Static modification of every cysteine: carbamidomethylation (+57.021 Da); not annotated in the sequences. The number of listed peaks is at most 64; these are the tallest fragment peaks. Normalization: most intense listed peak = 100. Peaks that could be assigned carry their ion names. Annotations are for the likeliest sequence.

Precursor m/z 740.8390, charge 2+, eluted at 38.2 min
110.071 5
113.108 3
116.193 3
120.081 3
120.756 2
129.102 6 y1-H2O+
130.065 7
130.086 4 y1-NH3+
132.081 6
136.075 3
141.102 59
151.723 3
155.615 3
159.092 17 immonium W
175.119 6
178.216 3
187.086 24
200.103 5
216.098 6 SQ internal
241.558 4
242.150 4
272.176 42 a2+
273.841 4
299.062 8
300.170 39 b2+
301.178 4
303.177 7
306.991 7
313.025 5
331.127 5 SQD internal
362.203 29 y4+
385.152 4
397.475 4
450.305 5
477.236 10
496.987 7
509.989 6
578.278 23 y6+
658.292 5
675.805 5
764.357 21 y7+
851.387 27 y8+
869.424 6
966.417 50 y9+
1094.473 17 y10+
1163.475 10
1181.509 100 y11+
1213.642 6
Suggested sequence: LWSQDSWTDSGAK
Match confidence: very high, 99%
PTMs: none; Mass error: +0.3 ppm; Share of listed intensity explained: 61%; Protein's organism: Homo sapiens; Measured neutral mass: 1479.663 Da; Order taken from the database: L1-W2, T8-D9, S10-K13

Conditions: Origin (species): Homo sapiens. Fragmentation technique: HCD.